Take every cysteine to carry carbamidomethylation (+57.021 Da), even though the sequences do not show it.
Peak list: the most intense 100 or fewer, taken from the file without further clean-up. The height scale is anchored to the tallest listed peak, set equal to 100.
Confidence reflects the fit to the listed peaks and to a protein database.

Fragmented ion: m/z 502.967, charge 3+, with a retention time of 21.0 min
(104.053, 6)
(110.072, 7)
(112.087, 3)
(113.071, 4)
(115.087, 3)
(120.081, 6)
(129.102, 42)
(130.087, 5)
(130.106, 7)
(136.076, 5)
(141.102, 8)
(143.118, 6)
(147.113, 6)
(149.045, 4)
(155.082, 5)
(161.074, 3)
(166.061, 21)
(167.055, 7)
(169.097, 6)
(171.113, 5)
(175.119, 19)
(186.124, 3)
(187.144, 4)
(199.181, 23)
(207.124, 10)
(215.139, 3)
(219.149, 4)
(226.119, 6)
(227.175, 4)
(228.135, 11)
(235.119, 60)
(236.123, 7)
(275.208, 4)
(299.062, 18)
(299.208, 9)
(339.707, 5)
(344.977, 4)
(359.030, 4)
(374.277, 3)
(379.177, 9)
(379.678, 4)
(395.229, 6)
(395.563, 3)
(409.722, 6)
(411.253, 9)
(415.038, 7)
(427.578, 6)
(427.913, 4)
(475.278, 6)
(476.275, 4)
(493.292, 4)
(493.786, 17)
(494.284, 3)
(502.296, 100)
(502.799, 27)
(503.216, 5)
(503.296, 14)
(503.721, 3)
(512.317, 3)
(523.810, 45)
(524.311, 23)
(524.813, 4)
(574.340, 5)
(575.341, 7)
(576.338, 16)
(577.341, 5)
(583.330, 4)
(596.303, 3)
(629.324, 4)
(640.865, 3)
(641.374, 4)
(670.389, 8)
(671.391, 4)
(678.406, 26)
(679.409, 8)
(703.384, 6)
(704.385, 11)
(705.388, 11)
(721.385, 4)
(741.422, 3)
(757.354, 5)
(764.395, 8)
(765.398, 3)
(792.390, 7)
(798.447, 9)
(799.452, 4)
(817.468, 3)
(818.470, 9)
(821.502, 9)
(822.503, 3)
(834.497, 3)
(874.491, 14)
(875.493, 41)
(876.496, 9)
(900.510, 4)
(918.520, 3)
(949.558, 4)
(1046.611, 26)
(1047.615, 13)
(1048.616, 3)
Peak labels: 147.113 y1 +K | 821.502 y7 | 411.253 y7++ | 949.558 y9 +GA | 475.278 y9++ | 1046.611 y10 +P | 523.810 y10++ | 395.229 y11+++ +H | 640.865 y12++ +P | 427.578 y12+++ | 227.175 b2 +LI | 129.102 y1-H2O | 130.087 y1-NH3 | 199.181 a2 | 226.119 internal PGA | 110.072 imm H | 112.087 imm R-NH3 | 130.106 y1-H2O isotope | 395.563 y11+++ isotope | 427.913 y12+++ isotope | 524.311 y10++ isotope | 524.813 y10++ 2nd isotope | 822.503 y7 isotope | 1047.615 y10 isotope | 1048.616 y10 2nd isotope
Interpretation: LIPHPGAPPRPVQK
How sure: 90%
Alternatives: -
Chemical formula: C70H115N21O16; Monoisotopic mass: 1505.8831 Da; Explained intensity: 28%; Cleavages seen: 6 of 13; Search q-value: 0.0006; From protein: DNA repair protein RecN (recN, Q0RFC5); Organism: Frankia alni; Residues whose order the peaks leave open: G6-A7, P8-Q13
Probable second peptide in the scan: LRELTGAGMSDVKK, 3+, precursor 502.28. Ions: 275.208 y2 | 374.277 y3 | 512.317 b4 | 576.338 y5 | 670.389 b6 | 741.422 b7 | 764.395 y7 | 798.447 b8

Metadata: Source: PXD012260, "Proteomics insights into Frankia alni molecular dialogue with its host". The sample under study is from Frankia alni ACN14a. Sample conditions: strain: ACN14a. The proteins were cleaved with trypsin. Acquisition was done on Q Exactive.